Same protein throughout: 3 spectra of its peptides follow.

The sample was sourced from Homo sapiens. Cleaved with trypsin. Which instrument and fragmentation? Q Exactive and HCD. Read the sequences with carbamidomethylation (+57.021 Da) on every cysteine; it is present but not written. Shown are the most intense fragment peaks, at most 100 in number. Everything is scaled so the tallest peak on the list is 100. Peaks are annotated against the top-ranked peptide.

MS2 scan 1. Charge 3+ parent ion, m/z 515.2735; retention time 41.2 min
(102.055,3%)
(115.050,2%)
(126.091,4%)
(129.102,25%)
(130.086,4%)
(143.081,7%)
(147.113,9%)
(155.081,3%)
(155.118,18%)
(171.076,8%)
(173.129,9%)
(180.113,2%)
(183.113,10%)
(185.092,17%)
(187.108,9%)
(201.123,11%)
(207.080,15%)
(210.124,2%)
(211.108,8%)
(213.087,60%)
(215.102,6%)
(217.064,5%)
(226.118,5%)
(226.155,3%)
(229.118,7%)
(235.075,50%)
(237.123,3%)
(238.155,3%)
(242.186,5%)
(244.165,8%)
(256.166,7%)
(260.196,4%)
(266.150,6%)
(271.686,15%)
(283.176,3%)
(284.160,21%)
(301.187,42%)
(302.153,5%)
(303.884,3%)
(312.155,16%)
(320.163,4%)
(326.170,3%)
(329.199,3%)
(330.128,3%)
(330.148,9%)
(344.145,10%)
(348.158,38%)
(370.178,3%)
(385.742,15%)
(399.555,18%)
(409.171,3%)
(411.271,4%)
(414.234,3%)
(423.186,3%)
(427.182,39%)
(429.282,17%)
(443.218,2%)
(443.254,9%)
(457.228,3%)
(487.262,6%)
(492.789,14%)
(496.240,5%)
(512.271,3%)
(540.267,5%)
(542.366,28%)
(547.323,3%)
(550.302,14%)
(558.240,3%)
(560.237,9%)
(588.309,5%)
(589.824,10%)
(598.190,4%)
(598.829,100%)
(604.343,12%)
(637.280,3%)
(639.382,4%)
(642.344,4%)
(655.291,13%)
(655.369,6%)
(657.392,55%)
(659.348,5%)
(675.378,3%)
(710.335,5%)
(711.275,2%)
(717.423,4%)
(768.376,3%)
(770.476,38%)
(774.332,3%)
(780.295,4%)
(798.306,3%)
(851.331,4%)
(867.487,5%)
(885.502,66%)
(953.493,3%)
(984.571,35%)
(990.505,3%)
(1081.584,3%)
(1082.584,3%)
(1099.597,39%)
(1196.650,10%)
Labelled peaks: 147.113: y1+, 244.165: y2+, 301.187: y3+, 429.282: y4+, 542.366: y5+, 271.686: y5++, 657.392: y6+, 329.199: y6++, 770.476: y7+, 385.742: y7++, 885.502: y8+, 443.254: y8++, 984.571: y9+, 492.789: y9++, 1099.597: y10+, 550.302: y10++, 1196.650: y11+, 598.829: y11++, 399.555: y11+++, 655.369: y12++, 235.075: b2+, 348.158: b3+, 560.237: b5+, 774.332: b7+, 129.102: y1-H2O+, 130.086: y1-NH3+, 226.155: y2-H2O+, 283.176: y3-H2O+, 284.160: y3-NH3+, 411.271: y4-H2O+, 639.382: y6-H2O+, 867.487: y8-H2O+, 1081.584: y10-H2O+, 589.824: y11-H2O++, 171.076: b2-CH4SO+, 217.064: b2-H2O+, 330.148: b3-H2O+, 496.240: b5-CH4SO+, 710.335: b7-CH4SO+, 207.080: a2+, 320.163: a3+, 155.081: internal GP, 173.129: internal SL-CO, 183.113: internal SL-H2O, 185.092: internal PD-CO, 187.108: internal DV-CO, 201.123: internal SL, 213.087: internal PD, 215.102: internal DV, 229.118: internal DL, 242.186: internal LK, 312.155: internal PDV, 326.170: internal LPD, 330.128: internal DVD, 344.145: internal DLD, 414.234: internal DLKG, 427.182: internal PDVD, 457.228: internal DLDL, 540.267: internal PDVDL, 655.291: internal PDVDLD, 1082.584: y10-H2O+ M+1
Proposed peptides:
1. M[Oxidation]SLPDVDLDLKGPK | near certain

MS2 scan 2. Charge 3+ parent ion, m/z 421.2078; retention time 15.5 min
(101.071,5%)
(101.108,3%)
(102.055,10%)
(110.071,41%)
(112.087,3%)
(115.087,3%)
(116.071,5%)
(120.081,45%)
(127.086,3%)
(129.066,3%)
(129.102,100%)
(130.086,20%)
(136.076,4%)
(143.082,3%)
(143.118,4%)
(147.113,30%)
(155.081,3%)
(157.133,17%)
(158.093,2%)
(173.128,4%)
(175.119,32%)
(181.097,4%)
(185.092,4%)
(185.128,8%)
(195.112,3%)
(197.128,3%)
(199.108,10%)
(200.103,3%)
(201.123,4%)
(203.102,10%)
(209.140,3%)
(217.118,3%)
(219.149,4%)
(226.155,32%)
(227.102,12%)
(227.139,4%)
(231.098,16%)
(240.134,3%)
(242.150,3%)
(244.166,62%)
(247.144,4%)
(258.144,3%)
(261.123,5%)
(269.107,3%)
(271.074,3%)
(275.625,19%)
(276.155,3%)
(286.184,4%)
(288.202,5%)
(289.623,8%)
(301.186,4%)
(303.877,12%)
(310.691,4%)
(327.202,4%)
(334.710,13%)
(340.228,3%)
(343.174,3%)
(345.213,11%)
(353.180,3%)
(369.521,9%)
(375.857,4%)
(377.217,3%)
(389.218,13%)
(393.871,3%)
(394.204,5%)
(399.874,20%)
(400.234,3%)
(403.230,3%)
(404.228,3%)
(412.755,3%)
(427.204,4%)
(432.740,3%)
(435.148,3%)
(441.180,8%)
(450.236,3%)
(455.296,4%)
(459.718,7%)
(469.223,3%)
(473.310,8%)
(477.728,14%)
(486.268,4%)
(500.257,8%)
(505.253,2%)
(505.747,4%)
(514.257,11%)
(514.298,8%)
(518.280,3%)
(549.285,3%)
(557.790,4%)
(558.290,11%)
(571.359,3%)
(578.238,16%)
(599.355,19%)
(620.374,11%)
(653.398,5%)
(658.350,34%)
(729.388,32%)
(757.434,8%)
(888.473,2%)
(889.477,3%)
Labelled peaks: 147.113: y1+, 244.166: y2+, 345.213: y3+, 473.310: y4+, 620.374: y5+, 310.691: y5++, 757.434: y6+, 888.473: y7+, 557.790: y9++, 129.102: y1-H2O+, 130.086: y1-NH3+, 226.155: y2-H2O+, 227.139: y2-NH3+, 327.202: y3-H2O+, 455.296: y4-H2O+, 500.257: y8-H2O++, 181.097: b2-CH4SO+, 441.180: b4-CH4SO+, 578.238: b5-CH4SO+, 399.874: precursor-CH4SO+++, 377.217: internal FKT, 101.108: immonium K, 102.055: immonium E, 110.071: immonium H, 120.081: immonium F, 889.477: y7+ M+1
Proposed peptides:
1. M[Oxidation]PEMHFKTPK | very likely

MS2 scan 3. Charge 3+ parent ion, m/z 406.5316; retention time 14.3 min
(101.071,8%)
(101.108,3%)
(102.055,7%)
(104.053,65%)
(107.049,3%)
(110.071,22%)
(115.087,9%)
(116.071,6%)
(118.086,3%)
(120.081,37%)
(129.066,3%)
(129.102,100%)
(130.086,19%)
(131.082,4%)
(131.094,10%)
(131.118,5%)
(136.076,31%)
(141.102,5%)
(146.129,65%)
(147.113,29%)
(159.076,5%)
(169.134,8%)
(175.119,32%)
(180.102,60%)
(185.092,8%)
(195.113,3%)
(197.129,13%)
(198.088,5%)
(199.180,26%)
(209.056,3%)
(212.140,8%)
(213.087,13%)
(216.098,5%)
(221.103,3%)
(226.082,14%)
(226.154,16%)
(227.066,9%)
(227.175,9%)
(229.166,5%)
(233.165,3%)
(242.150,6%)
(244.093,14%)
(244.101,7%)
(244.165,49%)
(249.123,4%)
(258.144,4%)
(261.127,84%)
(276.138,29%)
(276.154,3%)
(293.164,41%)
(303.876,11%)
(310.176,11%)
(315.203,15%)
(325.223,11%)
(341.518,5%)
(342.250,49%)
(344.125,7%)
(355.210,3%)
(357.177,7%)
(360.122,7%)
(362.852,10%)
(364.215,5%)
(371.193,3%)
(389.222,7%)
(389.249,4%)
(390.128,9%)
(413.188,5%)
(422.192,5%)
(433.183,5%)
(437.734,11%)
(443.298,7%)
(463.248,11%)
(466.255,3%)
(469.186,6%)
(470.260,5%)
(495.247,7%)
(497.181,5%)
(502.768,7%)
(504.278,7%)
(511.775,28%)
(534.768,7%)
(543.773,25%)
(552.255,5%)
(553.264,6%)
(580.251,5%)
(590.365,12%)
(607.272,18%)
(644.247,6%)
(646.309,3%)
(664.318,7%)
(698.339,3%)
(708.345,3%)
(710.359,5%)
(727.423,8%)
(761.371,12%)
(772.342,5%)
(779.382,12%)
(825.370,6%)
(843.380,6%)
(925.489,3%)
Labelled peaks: 147.113: y1+, 244.165: y2+, 315.203: y3+, 443.298: y4+, 590.365: y5+, 727.423: y6+, 364.215: y6++, 437.734: y7++, 495.247: y8++, 543.773: y9++, 362.852: y9+++, 344.125: b3+, 129.102: y1-H2O+, 130.086: y1-NH3+, 226.154: y2-H2O+, 925.489: y8-CH4SO+, 463.248: y8-CH4SO++, 511.775: y9-CH4SO++, 534.768: y9-H2O++, 360.122: internal PDM[Oxidation], 497.181: internal PDM[Oxidation]H, 644.247: internal PDM[Oxidation]HF, 772.342: internal PDM[Oxidation]HFK, 101.108: immonium K, 104.053: immonium M, 110.071: immonium H, 120.081: immonium F
Proposed peptides:
1. MPDM[Oxidation]HFKAPK | near certain

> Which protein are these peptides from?
Neuroblast differentiation-associated protein AHNAK (AHNAK, Q09666).